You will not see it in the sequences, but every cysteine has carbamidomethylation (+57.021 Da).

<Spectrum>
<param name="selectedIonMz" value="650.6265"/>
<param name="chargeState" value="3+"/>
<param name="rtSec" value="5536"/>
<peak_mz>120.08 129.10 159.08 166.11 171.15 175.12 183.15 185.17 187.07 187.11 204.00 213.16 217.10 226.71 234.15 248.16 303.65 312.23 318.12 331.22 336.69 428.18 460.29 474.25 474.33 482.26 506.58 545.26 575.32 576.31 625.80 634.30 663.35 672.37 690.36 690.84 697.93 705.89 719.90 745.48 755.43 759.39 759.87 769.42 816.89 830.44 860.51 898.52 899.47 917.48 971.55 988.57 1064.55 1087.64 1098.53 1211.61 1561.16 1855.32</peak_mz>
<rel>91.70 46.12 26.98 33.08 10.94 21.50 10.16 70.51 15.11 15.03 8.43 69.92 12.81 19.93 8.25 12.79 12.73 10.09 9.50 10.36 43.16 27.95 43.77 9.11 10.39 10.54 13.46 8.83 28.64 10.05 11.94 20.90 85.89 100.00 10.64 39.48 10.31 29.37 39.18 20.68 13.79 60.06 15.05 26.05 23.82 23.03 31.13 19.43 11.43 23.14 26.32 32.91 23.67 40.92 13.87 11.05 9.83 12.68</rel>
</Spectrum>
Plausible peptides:
1. DAMDHLQSFIADCDRR (85%)
Molecular formula: C79H124N26O28S2 | Intensity explained: 20% | Taxon: Homo sapiens | Cleavage: one end was not made by the enzyme
What each peak is: y1 at 175.12, y2 at 331.22, y2²⁺ at 166.11, y4²⁺ at 303.65, y10²⁺ at 634.30, y11²⁺ at 690.84, y13²⁺ at 816.89, b2 at 187.07, b3 at 318.12, a2 at 159.08, imm F at 120.08

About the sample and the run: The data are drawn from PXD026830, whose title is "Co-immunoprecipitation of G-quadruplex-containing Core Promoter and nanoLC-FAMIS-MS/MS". Material from Homo sapiens was analysed. The study asks how G-quadruplex structures in core promoter DNA influence transcription by identifying nuclear proteins that bind a biotin-labeled G4-forming core promoter DNA. Pull-downs with HEK293T nuclear extract were done with or without the G4-stabilizing ligand TMPyP4 (20 µM). Sample details: strain: HEK293T; material: nuclear extract; extract: pull-down with biotinylated G4-containing core promoter DNA; treatment: vehicle (DMSO). Proteolysis: trypsin. The measurements used Orbitrap Exploris 480 as the mass spectrometer and HCD for fragmentation.